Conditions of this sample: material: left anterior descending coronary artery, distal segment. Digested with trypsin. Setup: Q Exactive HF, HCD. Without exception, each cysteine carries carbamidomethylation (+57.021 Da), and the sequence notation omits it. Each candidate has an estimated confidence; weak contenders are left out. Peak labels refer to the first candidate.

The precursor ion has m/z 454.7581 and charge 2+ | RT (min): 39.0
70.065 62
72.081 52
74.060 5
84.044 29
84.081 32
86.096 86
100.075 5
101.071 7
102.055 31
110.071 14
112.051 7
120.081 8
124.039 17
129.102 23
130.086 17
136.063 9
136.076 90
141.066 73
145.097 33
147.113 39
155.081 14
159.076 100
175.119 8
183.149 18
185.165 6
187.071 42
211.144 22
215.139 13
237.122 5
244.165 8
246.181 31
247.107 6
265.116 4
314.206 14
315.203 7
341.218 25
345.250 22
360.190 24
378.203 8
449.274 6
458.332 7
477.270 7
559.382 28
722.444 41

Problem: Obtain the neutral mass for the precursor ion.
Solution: The expression (m/z − 1.00728) × 2 evaluates to 907.502 Da.

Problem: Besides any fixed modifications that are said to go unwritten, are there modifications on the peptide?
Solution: No modification to report.

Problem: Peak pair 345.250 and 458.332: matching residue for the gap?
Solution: The residue mass of leucine or isoleucine (L/I) is 113.084, which matches the gap of 113.082.

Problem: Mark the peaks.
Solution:
a2 159.08
Imm-Y 136.08
Imm-L/I 86.10
Imm-V 72.08
b2 187.07
y6 722.44
y1 147.11
Imm-K-17 84.08
y2 246.18
Imm-E 102.06
Imm-E-18 84.04
y5 559.38
YTL-18 internal 360.19
y1-18 129.10
y3 345.25
y1-17 130.09
TLV internal 314.21
TL internal 215.14
YTL internal 378.20
y4 458.33
YTLV internal 477.27
YT-18 internal 247.11
Imm-T 74.06
YT-28 internal 237.12
YT internal 265.12

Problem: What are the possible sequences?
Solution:
- GEYTLVVK - secure, 99%